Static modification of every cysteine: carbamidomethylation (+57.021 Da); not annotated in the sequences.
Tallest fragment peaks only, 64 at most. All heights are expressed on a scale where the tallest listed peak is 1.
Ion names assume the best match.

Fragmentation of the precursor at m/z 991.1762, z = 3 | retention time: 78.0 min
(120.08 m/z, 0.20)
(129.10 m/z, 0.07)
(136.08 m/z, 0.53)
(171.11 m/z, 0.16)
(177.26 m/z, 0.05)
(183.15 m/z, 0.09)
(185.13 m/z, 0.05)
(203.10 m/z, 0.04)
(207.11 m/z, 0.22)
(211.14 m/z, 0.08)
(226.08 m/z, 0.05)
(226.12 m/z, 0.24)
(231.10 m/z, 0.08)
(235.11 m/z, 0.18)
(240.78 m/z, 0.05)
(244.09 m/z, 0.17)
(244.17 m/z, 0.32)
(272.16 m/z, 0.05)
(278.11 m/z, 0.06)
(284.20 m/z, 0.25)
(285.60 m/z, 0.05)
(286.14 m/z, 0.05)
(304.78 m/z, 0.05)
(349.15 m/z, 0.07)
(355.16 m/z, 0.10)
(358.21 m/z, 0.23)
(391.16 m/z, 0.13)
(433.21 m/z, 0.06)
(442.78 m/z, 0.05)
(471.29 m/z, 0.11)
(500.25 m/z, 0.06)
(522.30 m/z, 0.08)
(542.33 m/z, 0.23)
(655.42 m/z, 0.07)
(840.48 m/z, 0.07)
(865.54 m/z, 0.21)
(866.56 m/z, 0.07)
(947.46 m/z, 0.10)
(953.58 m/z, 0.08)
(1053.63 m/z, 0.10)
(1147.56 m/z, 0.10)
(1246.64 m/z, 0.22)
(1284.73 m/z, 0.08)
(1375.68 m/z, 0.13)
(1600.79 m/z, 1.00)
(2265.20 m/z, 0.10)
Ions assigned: 244.17 is y2 | 358.21 is y3 | 471.29 is y4 | 542.33 is y5 | 655.42 is y6 | 865.54 is y8 | 1053.63 is y10 | 235.11 is b2 | 349.15 is b3 | 129.10 is y1-H2O | 207.11 is a2 | 272.16 is internal-GLT | 278.11 is internal-GYG | 286.14 is internal-GID | 120.08 is immonium F | 136.08 is immonium Y
Interpretation: AYNEFGIDFIQGYGLTETSPIIALNPK (highly likely)
Calculated monoisotopic mass: 2970.5015 Da | Mass error: +1.8 ppm | Intensity explained: 41% | Cleavages seen: 9 of 26 | Stretches of unproven order: A1-Y2, E4-E17, T18-S19, P20-I21, P26-K27

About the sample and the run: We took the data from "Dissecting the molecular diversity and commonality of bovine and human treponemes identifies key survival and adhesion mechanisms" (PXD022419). The sample: organism: Treponema pedis; material: cell pellet. Digestion enzyme: trypsin. The instrument was Q Exactive.